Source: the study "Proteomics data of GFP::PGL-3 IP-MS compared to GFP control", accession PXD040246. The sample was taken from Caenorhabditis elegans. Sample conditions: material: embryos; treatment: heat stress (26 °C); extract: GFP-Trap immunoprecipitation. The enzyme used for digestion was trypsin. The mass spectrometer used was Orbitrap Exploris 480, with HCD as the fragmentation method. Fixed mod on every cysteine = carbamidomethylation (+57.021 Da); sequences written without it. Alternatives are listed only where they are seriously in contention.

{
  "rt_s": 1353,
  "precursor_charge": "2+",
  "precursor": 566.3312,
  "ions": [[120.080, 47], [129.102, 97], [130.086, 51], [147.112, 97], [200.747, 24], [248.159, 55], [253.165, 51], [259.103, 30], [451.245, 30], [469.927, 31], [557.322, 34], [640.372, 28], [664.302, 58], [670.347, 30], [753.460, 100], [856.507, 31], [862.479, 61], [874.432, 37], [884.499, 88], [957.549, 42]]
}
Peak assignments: [(147.112, "y1"), (248.159, "y2"), (640.372, "b6"), (753.460, "b7"), (884.499, "b8"), (129.102, "y1-H2O"), (130.086, "y1-NH3"), (253.165, "b2-NH3"), (856.507, "a8"), (557.322, "p-H2O 2+")]
Proposed peptides: {"LRPTTALMTK": "very high"}
Formula: C49H90N14O14S
Theoretical neutral mass: 1130.6482 Da
Error: -0.3 ppm
Explained intensity: 62%
Bond coverage: 4 of 9
Source protein: Hydroxysteroid dehydrogenase-like protein 2 (dhs-6, Q09979)
Observed mass: 1130.648 Da
Residues the ladder does not order: L1-A6